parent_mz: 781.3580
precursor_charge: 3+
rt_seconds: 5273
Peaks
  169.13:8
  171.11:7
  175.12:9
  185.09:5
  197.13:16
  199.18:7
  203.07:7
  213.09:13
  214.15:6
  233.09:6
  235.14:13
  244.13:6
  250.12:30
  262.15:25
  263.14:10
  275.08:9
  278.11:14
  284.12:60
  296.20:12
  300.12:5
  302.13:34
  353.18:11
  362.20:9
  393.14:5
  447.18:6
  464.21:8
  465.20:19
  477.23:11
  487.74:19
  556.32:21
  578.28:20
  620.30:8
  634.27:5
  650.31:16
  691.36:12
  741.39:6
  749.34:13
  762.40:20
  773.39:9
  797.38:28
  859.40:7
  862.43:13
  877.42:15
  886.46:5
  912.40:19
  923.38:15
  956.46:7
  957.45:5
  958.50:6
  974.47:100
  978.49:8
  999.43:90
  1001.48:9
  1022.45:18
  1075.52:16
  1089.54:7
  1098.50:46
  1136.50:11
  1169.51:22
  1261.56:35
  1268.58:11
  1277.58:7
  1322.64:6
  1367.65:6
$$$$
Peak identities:
y3 +NTK: 362.20
y4 +D: 477.23
y5 +T: 578.28
y6 +L: 691.36
y7 +A: 762.40
y8 +D: 877.42
y9 +P: 974.47
y9^2: 487.74
y10 +T: 1075.52
b2 +NY: 278.11
b3 +D: 393.14
b5 +KV: 620.30
b6 +E: 749.34
b7 +I: 862.43
b8 +C(+57.02): 1022.45
b9 +N: 1136.50
b10^2 +M: 634.27
y9-H2O: 956.46
y9-NH3: 957.45
a2: 250.12
int(PD-CO): 185.09
int(PD): 213.09
int(DK): 244.13
int(C(+57.02)N): 275.08
int(PDA): 284.12
Assignment: NYDKVEIC(+57.02)NMTPDALTDNTK
Match confidence: 99%
Elemental formula: C97H156N26O37S2 | Bond coverage: 15 of 19 | Taxon: Sparus aurata | Order taken from the database: N1-Y2, K4-V5, N18-K20
Apparently also in the isolation window: AVIFEDC(+57.02)AVPVANR, charge 2, m/z 780.90; its peaks: b2 171.11, y1 175.12, y5 556.32, y8 886.46, y9 1001.48, y11 1277.58

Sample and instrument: Taxon: Sparus aurata. Recorded for this sample: material: skin mucus; treatment: hypoxia. The protease used was trypsin. Instrument of acquisition: Q Exactive.